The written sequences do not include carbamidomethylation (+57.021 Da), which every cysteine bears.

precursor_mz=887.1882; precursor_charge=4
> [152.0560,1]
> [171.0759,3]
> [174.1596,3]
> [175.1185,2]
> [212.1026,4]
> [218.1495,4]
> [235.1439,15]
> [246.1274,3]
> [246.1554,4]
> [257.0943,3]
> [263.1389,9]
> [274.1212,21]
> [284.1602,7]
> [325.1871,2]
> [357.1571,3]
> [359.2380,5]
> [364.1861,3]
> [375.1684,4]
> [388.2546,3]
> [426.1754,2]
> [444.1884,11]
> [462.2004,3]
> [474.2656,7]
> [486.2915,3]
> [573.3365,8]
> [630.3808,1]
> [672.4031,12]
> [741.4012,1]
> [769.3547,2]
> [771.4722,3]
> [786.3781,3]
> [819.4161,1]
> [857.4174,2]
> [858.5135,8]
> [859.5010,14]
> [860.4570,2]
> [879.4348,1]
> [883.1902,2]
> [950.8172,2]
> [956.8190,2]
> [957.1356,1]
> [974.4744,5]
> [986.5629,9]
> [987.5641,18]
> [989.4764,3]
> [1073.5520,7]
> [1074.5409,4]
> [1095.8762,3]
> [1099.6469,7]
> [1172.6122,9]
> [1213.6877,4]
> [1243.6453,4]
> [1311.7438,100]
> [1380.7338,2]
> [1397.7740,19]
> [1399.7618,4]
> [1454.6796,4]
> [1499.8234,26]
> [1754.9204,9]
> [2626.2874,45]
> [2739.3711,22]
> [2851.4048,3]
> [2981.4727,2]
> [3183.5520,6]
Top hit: VYTSNNQLGGPEVMFRN[Deamidated]GVTHAVVDNDLEGIAK
Reliability: 70%
Alternatives: VYTSNN[Deamidated]QLGGPEVMFRNGVTHAVVDNDLEGIAK (5%)
The doubt is over which residue is modified.
Peak labels under the best match: 212.1026 is internal-GGP, 218.1495 is y2, 235.1439 is a2, 263.1389 is b2, 325.1871 is internal-LGGP, 364.1861 is b3, 388.2546 is y4, 630.3808 is y6, 974.4744 is y9, 1073.5520 is y10, 1172.6122 is y11, 1243.6453 is y12, 2626.2874 is y25, 2739.3711 is y26, 2981.4727 is y28

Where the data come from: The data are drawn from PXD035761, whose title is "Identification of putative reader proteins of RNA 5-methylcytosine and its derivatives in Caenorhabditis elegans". The biological material was derived from Caenorhabditis elegans. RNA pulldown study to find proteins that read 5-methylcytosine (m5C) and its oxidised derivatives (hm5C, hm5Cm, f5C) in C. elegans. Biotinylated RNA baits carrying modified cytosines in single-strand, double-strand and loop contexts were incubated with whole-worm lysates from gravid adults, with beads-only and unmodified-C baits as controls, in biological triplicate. Recorded for this sample: material: whole worm lysate, RNA bait pulldown; time: gravid adult; medium: NGM plates with E. coli HB101. Protein digestion was performed with trypsin. Which instrument? Q Exactive. Fragment peaks have been charge-reduced to 1+ wherever their charge could be determined.